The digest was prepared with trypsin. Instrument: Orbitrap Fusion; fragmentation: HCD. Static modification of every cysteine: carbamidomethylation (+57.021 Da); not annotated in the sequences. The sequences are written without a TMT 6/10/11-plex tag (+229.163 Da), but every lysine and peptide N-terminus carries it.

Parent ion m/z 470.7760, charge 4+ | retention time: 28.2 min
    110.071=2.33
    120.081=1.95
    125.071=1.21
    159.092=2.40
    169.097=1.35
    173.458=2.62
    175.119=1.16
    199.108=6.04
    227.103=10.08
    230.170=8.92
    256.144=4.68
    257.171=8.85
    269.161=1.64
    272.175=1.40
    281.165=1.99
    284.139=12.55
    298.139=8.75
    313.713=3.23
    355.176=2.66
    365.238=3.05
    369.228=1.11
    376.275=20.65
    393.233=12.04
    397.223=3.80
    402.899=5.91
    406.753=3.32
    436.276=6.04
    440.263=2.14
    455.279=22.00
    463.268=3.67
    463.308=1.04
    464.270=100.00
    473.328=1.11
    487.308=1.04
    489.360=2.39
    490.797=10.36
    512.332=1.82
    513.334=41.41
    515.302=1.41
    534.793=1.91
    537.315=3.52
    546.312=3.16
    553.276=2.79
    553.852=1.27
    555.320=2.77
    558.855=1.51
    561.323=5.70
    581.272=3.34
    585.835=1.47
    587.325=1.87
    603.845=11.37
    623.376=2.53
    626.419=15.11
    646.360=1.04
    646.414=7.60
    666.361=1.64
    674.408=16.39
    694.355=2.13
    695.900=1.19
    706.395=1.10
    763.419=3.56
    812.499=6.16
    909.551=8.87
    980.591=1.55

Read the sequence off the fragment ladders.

A neutral mass of 1879.075 Da follows from the precursor at m/z 470.7760 with charge 4+.

Here is the y series, read from the C-terminus and starting from water plus a proton (19.018):
y1 376.275: +357.257 = K(+229.16)
y2 513.334: +137.059 = H
y3 626.419: +113.085 = L/I
y4 812.499: +186.080 = W
y5 909.551: +97.052 = P
y6 980.591: +71.040 = A
From the last y ion to the whole peptide (MH+): 899.49 = an unread stretch

The b ladder begins at 1.007 (a proton) and is read from the N-terminus:
b1 393.233: +392.226 = Y with the terminal +229.16
b2 464.270: +71.037 = A
b3 561.323: +97.053 = P
b4 674.408: +113.085 = L/I

Joining the ladders at b 674.408 and y 980.591: 226.09 = possibly E + P

Together the steps give YAPL<226.09>APWLHK, with each open stretch written as its mass. L = Leu or Ile.

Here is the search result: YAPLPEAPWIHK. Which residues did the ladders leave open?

- PE: calculated 226.095, observed 226.09
Total: 1879.076 Da calculated, 1879.075 Da from the precursor.

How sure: confident
Annotation:
y1 376.275
y2 513.334
y2++ 257.171
y3 626.419
y3++ 313.713
y4 812.499
y4++ 406.753
y5 909.551
y5++ 455.279
y6 980.591
y6++ 490.797
y7++ 555.320
y8++ 603.845
y8+++ 402.899
b1 393.233
b2 464.270
b3 561.323
b4 674.408
y7-H2O++ 546.312
a1 365.238
a2 436.276
a4 646.414
int AP 169.097
int PE-CO 199.108
int PE 227.103
int PW-CO 256.144
int PW 284.139
int PEA 298.139
int APW 355.176
int PWI 397.223
int PEAPW 581.272
int PEAPWI 694.355
Imm-H 110.071
Imm-W 159.092
intact tag 230.170